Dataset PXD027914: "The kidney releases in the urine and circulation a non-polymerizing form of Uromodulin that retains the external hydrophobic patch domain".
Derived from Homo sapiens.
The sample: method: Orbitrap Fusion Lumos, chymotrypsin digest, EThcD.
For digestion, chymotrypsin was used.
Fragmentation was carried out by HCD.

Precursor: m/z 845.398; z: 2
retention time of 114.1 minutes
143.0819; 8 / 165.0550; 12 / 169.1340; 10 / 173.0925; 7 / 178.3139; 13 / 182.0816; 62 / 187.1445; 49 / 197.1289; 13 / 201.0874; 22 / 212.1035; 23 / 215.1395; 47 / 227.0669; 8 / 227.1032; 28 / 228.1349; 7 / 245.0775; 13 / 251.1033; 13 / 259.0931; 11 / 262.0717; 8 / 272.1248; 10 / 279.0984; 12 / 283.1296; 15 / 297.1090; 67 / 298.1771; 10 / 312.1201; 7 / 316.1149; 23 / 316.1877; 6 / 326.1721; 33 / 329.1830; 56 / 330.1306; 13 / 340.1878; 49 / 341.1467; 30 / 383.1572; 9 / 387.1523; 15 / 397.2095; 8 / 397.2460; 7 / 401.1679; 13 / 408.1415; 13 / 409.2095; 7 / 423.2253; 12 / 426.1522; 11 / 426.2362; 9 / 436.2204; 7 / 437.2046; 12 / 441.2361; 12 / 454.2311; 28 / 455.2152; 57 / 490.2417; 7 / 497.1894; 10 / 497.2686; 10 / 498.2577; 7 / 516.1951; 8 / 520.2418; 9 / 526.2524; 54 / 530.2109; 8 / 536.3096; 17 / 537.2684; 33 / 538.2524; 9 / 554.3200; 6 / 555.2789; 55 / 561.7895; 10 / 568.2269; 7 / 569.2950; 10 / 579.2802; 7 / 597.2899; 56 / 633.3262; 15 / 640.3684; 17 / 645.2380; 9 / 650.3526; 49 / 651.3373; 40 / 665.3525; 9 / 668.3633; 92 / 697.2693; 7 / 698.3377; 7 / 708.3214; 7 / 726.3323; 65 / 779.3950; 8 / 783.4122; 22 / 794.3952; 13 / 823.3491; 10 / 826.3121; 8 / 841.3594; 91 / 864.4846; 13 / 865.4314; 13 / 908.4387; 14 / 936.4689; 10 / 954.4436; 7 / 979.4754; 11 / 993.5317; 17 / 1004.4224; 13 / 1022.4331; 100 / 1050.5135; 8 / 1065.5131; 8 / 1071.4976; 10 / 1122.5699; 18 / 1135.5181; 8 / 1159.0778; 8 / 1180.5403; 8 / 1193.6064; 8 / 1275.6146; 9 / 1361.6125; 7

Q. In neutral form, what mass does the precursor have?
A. 1688.781 Da = 2 × (m/z − 1.00728).

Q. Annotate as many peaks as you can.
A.
143.0819  int(AA)
173.0925  int(EA-CO)
182.0816  y1
187.1445  a2
197.1289  b2-H2O
201.0874  int(EA)
212.1035  int(NP)
215.1395  b2
227.0669  int(ED-H2O)
227.1032  int(PE)
228.1349  int(IN)
245.0775  int(ED)
259.0931  int(EE)
272.1248  int(EAA)
279.0984  y2-H2O
297.1090  y2
312.1201  int(EEA-H2O)
316.1149  int(AED)
326.1721  int(PVE)
329.1830  b3
330.1306  int(EEA)
340.1878  int(PEL)
341.1467  int(NPE)
387.1523  int(AAED)
401.1679  int(EEAA)
408.1415  y3-H2O
409.2095  b4-NH3
426.1522  y3
426.2362  b4
454.2311  int(INPE)
455.2152  int(PVEE)
497.1894  y4
526.2524  int(PVEEA)
536.3096  int(PELPV)
537.2684  b5-H2O
538.2524  b5-NH3
555.2789  b5
568.2269  y5
597.2899  int(PVEEAA)
640.3684  a6
650.3526  b6-H2O
651.3373  b6-NH3
665.3525  int(PELPVE)
668.3633  b6
697.2693  y6
826.3121  y7
864.4846  b8
993.5317  b9
1004.4224  y9-H2O
1022.4331  y9
1122.5699  b10
1135.5181  y10
1193.6064  b11
1361.6125  y12

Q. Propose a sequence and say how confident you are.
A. TINPELPVEEAAEDY
Match confidence: near certain

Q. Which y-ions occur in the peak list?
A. y1, y2, y3, y4, y5, y6, y7, y9, y10 and y12.

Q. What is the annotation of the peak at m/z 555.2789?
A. Ion b5 is the peak at m/z 555.2789: the first 5 residues (TINPE), charge 1+.

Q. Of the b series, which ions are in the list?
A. b2, b3, b4, b5, b6, b8, b9, b10 and b11.

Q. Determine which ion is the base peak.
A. m/z 1022.4331 is identified as y9, representing the last 9 residues (PVEEAAEDY), charge 1+.